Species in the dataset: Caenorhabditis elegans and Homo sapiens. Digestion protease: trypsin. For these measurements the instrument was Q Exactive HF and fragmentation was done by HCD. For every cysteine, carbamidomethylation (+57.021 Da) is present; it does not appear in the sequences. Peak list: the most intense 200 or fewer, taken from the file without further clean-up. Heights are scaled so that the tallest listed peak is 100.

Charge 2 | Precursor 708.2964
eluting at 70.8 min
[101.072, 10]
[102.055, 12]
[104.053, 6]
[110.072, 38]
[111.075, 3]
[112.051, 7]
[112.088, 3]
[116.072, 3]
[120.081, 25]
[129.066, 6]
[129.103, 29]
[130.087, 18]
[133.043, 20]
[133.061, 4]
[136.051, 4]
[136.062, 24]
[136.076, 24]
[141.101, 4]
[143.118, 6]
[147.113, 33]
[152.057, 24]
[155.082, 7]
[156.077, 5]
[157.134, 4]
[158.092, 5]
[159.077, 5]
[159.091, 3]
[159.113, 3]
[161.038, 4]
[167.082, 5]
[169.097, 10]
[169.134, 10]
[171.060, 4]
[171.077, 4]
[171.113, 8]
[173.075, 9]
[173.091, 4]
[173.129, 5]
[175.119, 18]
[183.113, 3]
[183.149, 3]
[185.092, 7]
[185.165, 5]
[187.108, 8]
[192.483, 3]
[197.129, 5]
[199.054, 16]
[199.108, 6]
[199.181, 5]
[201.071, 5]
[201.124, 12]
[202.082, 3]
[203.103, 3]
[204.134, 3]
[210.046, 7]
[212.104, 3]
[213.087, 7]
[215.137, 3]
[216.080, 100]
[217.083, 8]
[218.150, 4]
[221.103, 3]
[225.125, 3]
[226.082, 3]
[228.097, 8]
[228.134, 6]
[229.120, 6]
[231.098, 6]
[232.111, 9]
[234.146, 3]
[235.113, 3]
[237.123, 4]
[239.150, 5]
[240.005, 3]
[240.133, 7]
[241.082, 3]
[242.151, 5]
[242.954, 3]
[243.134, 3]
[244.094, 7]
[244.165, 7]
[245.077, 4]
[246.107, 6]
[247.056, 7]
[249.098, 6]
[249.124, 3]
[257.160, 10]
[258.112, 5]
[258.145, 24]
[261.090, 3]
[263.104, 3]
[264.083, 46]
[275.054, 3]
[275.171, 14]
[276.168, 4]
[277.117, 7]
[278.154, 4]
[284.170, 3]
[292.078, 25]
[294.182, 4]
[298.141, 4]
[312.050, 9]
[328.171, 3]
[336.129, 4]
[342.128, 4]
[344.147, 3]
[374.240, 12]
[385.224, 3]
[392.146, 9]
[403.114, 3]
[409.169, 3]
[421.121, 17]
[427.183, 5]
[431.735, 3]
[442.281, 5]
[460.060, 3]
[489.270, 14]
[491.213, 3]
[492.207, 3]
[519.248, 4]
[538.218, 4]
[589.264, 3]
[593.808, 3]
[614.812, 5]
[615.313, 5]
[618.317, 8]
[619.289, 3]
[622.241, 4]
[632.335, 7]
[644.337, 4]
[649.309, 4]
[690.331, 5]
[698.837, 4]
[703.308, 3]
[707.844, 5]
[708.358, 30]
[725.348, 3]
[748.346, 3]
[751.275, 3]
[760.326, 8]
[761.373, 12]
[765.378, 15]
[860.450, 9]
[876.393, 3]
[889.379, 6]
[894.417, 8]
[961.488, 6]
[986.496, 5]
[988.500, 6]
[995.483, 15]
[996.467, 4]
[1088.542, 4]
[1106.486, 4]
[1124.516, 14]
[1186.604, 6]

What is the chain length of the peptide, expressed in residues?
11 residues in total.

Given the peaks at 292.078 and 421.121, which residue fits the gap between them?
The gap comes to 129.043. The residue that fits is glutamate (E), residue mass 129.043.

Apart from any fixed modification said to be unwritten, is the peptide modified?
No, none.

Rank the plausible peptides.
CMETEFEDVQK 99%

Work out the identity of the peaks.
imm Q 101.072, imm E 102.055, imm M 104.053, imm F 120.081, y_1-H2O 129.103, y_1-NH3 130.087, a_1 133.043, y_1 147.113, y_2-H2O 257.160, y_2-NH3 258.145, a_2 264.083, y_2 275.171, b_2 292.078, int EDV 344.147, y_3 374.240, int FED 392.146, b_3-H2O 403.114, b_3 421.121, y_4 489.270, int FEDV 491.213, y_5 618.317, y_6-NH3 748.346, y_6 765.378, y_7-H2O 876.393, y_7 894.417, y_8 995.483, y_9-H2O 1106.486, y_9 1124.516

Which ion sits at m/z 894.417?
The peak at m/z 894.417 comes from y_7, that is, the last 7 residues (EFEDVQK), charge 1+.

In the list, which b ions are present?
b2 and b3.